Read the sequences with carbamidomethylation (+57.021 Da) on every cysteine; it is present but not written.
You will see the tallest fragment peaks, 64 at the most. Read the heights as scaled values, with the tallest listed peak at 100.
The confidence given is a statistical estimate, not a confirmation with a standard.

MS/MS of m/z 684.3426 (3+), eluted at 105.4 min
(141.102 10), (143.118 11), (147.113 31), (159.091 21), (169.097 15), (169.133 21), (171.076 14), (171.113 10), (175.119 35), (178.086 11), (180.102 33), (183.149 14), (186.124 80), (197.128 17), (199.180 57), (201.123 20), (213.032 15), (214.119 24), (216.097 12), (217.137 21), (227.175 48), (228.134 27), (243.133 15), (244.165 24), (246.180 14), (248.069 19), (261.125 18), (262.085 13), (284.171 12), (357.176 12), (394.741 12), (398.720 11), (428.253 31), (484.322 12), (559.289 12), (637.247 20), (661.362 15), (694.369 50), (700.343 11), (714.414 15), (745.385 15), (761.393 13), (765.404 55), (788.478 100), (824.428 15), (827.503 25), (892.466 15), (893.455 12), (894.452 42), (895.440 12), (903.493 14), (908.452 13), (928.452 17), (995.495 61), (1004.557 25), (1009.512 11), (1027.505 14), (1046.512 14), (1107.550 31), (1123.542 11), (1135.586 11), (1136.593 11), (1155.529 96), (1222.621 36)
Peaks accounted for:
| m/z | ion |
|---|---|
| 175.119 | y1 +R |
| 788.478 | y6 |
| 394.741 | y6++ |
| 903.493 | y7 +D |
| 1004.557 | y8 +T |
| 1135.586 | y9 +M |
| 1222.621 | y10 +S |
| 228.134 | b3 +GGL |
| 357.176 | b4 +E |
| 559.289 | y9-H2O++ |
| 1136.593 | y9 isotope |
Peptide call: GGLEGQSSISMTDPQFLKR
ID confidence: 90%
Modified residues: none; Formula: C87H143N25O30S; Theoretical neutral mass: 2050.0153 Da; Explained intensity: 19%; Cleavages seen: 8 of 18; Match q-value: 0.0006; Protein match: Leucine-rich repeat-containing protein 7 (Lrrc7, Q80TE7); Location: 1150-1168; Precursor neutral mass: 2050.006 Da; Residues the ladder does not order: G1-L3, G5-I9, P14-K18

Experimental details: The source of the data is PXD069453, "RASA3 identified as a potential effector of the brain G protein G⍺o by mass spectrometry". The sample comes from Mus musculus. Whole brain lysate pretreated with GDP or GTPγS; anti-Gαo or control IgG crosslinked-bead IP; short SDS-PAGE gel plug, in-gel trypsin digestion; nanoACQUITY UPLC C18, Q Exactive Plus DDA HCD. Sample conditions: material: whole brain lysate immunoprecipitate; treatment: anti-Gαo IP, GDP; dose: 100 µM nucleotide; extract: gel plug in-gel tryptic digest. The peptides come from proteins digested with trypsin. Fragmentation: HCD; instrument: Q Exactive Plus.